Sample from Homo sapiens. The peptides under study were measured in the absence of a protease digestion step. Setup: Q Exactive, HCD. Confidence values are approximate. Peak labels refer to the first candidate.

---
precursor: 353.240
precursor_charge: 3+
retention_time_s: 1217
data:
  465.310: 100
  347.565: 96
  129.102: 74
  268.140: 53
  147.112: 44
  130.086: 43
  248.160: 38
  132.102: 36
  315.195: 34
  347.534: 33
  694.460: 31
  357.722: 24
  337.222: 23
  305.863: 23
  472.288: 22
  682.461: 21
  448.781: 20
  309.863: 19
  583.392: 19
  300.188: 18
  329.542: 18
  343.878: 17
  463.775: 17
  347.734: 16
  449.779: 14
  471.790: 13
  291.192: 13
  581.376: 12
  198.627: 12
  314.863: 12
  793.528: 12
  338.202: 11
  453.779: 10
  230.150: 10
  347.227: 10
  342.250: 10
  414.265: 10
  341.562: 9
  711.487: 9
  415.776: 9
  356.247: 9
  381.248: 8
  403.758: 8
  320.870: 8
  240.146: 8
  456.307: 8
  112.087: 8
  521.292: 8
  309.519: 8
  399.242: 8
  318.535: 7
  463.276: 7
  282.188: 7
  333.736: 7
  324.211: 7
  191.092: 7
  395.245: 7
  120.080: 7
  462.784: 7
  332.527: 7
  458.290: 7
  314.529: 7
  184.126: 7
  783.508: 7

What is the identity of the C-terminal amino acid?
It is lysine (K).

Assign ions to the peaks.
147.112 y_1; 248.160 y_2; 347.227 y_3; 415.776 y_7^2+; 465.310 y_8^2+; 711.487 b_6; 356.247 b_6^2+; 456.307 b_8^2+; 129.102 y_1-18; 130.086 y_1-17; 230.150 y_2-18; 184.126 b_3-17^2+; 581.376 b_5-17; 291.192 b_5-17^2+; 694.460 b_6-17; 347.734 b_6-17^2+; 793.528 b_7-17; 347.565 p-17^3+; 112.087 imm. R-17

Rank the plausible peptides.
KVRITLVTK, probability 0.99